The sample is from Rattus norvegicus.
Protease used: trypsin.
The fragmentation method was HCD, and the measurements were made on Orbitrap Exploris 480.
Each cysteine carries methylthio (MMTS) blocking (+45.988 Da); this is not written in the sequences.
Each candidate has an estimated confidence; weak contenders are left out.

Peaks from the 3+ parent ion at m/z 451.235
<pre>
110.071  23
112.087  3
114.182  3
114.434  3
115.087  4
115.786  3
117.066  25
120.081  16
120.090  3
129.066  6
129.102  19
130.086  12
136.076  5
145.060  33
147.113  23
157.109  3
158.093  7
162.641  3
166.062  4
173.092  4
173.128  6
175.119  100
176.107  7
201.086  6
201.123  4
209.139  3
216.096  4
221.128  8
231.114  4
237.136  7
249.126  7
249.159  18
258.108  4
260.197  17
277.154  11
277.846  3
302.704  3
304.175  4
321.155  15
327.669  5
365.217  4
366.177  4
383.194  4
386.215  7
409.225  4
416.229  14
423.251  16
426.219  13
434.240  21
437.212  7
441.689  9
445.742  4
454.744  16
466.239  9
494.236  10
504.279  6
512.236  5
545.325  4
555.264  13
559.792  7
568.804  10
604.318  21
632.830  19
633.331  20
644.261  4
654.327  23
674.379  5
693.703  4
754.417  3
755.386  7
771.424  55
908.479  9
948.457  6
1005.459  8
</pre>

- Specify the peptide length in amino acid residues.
  13 residues in total.

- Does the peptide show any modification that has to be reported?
  None to report.

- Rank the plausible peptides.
  SGAEVHPEGVELK
Conf.: 99%

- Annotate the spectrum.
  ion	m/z
imm. H	110.071
a2	117.066
y1-H2O	129.102
y1-NH3	130.086
b2	145.060
y1	147.113
b3	216.096
internal-GAE	258.108
y2	260.197
internal-EVH	366.177
internal-PEGV	383.194
y7 2+	386.215
internal-AEVH	437.212
y8-H2O 2+	445.742
y8 2+	454.744
y9 2+	504.279
internal-PEGVE	512.236
y5	545.325
y10-H2O 2+	559.792
y10 2+	568.804
y11 2+	604.318
y12 2+	632.830
y12 2+ isotope	633.331
y7	771.424
y8	908.479

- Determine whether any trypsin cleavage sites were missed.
  There are none.